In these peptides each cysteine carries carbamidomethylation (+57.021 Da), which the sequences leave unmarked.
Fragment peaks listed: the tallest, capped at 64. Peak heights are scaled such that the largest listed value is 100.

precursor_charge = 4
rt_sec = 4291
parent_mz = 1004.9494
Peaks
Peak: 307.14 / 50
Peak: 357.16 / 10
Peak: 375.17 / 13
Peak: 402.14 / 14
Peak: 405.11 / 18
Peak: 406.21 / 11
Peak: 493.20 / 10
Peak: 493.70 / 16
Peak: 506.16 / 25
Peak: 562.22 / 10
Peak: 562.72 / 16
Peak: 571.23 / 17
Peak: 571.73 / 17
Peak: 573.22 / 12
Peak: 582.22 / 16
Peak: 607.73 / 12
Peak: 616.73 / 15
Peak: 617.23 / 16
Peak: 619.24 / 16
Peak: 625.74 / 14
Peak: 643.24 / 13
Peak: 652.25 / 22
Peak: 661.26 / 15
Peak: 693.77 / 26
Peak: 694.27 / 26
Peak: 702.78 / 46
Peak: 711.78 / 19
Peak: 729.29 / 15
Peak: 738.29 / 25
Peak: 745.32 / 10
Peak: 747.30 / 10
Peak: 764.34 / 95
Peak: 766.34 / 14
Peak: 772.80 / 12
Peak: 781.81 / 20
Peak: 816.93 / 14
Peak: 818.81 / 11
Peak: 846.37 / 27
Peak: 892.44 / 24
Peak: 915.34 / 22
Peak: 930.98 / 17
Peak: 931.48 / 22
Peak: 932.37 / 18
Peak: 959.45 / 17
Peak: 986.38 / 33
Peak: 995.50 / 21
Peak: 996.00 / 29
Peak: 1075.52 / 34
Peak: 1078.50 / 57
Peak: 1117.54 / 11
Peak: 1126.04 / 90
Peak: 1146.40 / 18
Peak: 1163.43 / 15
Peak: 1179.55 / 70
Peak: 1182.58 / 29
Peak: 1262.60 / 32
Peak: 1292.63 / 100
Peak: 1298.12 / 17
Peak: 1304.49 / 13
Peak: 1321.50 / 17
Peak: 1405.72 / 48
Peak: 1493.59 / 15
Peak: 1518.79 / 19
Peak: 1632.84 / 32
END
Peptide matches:
#1 QSQYGHCAACSATACITCEDINLILTGEKPCTVCK (high)
Monoisotopic mass: 4015.7665 Da
Error: +0.5 ppm
Cleavages seen: 21 of 34
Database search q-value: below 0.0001
Protein match: EGF-like domain-containing protein (EHI_006980, A0A8U0WPN4)
Position in protein: 675-709
Neutral mass: 4015.768 Da
Interpreted peaks: 307.14 y2+, 357.16 internal CIT-H2O, 375.17 internal CIT, 405.11 internal CED, 406.21 y3+, 493.20 b9-H2O++, 493.70 b9-NH3++, 506.16 internal TCED, 573.22 b10-H2O++, 582.22 b10++, 616.73 b11-H2O++, 617.23 b11-H2O++ isotope, 625.74 b11++, 652.25 b12-H2O++, 661.26 b12++, 702.78 b13-H2O++, 711.78 b13++, 738.29 b14-H2O++, 747.30 b14++, 764.34 y6+, 816.93 y14++, 818.81 b15-NH3++, 892.44 y7+, 915.34 b8-NH3+, 930.98 y16++, 931.48 y16++ isotope, 932.37 b8+, 986.38 b9-NH3+, 995.50 y17++, 996.00 y17++ isotope, 1075.52 y18++, 1078.50 y9+, 1117.54 y19-NH3++, 1126.04 y19++, 1146.40 b10-NH3+, 1179.55 y10+, 1182.58 y20++, 1262.60 y21++, 1292.63 y11+, 1298.12 y22++, 1304.49 b12-NH3+, 1321.50 b12+, 1405.72 y12+, 1493.59 b14+, 1518.79 y13+, 1632.84 y14+

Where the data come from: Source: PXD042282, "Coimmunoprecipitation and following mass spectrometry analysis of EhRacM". Organism: Entamoeba histolytica HM-1:IMSS. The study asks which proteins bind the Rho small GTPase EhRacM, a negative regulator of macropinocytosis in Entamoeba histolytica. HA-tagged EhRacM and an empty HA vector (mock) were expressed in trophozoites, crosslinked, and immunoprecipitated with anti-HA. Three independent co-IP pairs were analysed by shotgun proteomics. Protein cleavage by trypsin. The instrument used was Orbitrap Fusion Lumos.